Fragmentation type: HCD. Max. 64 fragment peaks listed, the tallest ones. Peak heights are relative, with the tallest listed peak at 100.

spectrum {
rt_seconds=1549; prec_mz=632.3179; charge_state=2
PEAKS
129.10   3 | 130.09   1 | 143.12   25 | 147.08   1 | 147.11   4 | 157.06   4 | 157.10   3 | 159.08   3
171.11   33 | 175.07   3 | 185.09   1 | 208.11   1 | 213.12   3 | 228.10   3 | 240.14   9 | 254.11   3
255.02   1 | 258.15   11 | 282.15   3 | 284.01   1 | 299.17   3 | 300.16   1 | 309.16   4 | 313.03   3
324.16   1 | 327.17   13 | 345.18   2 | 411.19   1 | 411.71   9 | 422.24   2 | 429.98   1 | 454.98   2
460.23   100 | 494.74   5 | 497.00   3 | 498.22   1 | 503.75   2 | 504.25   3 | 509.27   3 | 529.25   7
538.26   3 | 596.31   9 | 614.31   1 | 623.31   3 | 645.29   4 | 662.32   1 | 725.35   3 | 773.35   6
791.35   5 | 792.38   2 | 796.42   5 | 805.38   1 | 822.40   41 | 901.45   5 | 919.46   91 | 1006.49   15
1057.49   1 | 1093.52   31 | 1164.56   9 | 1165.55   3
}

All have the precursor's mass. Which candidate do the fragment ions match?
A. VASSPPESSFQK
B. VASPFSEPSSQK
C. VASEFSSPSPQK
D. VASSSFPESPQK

Answer: A, VASSPPESSFQK. b and y ions with a match: 16 for A, 7 for B, 8 for C and 11 for D.

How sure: confident, 99%
Labelled peaks:
129.10 y1-18
130.09 y1-17
143.12 a2
147.08 int(SS-28)
147.11 y1
157.06 int(SS-18)
157.10 int(SP-28)
159.08 int(AS)
171.11 b2
175.07 int(SS)
185.09 int(SP)
240.14 b3-18
258.15 b3
282.15 int(SPP)
324.16 int(PPE)
327.17 b4-18
345.18 b4
411.19 int(SPPE)
411.71 y7^2
422.24 y3
460.23 y8^2
494.74 y9-18^2
498.22 int(PPESS)
503.75 y9^2
504.25 y9^2 isotope
509.27 y4
538.26 y10-18^2
596.31 y5
623.31 precursor-18^2
645.29 int(PPESSF)
725.35 y6
805.38 y7-17
822.40 y7
901.45 y8-18
919.46 y8
1006.49 y9
1093.52 y10
1164.56 y11